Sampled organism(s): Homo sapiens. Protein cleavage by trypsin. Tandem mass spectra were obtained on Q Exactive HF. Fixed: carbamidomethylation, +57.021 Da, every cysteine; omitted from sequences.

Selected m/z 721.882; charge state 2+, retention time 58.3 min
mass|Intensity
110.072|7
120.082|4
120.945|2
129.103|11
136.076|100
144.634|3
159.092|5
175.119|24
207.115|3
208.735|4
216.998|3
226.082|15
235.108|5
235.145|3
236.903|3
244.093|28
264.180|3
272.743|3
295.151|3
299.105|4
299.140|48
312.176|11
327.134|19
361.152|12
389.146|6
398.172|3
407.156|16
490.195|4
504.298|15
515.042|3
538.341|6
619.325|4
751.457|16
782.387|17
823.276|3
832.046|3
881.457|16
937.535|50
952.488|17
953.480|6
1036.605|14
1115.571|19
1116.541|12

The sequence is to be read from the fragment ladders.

A precursor at m/z 721.882 with charge 2+ means a neutral mass of 1441.749 Da.

For the y series, read from the C-terminus and start from water plus a proton (19.018):
y1 175.119: +156.101 = R
y2 312.176: +137.057 = H
y4 538.341: +226.165 = a gap consistent with L/I + L/I
y6 751.457: +213.116 = a mass that would fit G + R, or N + V
y7 937.535: +186.078 = W
y8 1036.605: +99.070 = V
MH+ minus the last y ion: 406.15 = a gap of unknown composition

b series from the N-terminal end, starting value H+ (1.007):
b2 244.093: +243.086 = a mass that would fit D + Q, or E + N, or G + W
b3 407.156: +163.063 = Y

Combined: <gap 243.086>YVW<gap 213.116><gap 226.165>HR. These steps give only the mass of each gap.

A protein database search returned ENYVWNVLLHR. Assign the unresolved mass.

EN weighs 243.086, for the gap of 243.086.
NV weighs 213.111, for the gap of 213.116.
LL weighs 226.168, for the gap of 226.165.
The peptide's calculated mass is 1441.747 Da.

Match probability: 0.99
Assignments:
110.07 → immonium H
136.08 → immonium Y
159.09 → immonium W
175.12 → y1
226.08 → b2-H2O
244.09 → b2
295.15 → y2-NH3
312.18 → y2
389.15 → b3-H2O
407.16 → b3
538.34 → y4
751.46 → y6
937.54 → y7
1036.61 → y8
Looks chimeric with: YYYAVYDMVVR (2+), giving b2 327.13, b3 490.20, y4 504.30, y5 619.33, y6 782.39, y7 881.46, y8 952.49